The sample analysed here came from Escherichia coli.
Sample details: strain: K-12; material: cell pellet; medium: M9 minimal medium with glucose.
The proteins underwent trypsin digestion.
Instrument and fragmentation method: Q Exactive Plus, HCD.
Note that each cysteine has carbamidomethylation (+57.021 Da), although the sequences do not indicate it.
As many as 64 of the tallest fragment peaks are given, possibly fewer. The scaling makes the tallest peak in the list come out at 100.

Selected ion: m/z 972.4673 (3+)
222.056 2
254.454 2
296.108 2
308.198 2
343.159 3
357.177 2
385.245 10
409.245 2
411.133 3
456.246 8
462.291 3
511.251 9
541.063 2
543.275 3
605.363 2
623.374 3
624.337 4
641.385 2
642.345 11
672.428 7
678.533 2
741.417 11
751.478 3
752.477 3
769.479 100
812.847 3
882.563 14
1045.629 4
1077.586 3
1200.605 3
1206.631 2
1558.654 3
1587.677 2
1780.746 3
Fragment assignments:
  308.198 internal IPP
  343.159 b4
  357.177 internal GADI
  385.245 y7²⁺
  409.245 internal PPLT
  411.133 internal SCY
  456.246 b5
  462.291 y4
  543.275 b6
  623.374 internal PPLTTI
  624.337 b7-H2O
  642.345 b7
  672.428 y6
  741.417 b8
  751.478 y7-H2O
  769.479 y7
  882.563 y8
  1045.629 y9
Shortlist:
1) VGADISVVGYDDTEDSSCYIPPLTTIK (prob. 90%)
PTMs: only the fixed ones; Chemical formula: C127H199N29O47S; Monoisotopic mass: 2914.3794 Da; Error: +0.2 ppm; Share of listed intensity explained: 81%; Bond coverage: 10 of 26; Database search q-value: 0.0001; Protein match: Lactose operon repressor (lacI, P03023); Location: 264-290; Stretches of unproven order: V1-D4, G9-C18, P22-L23, T24-K27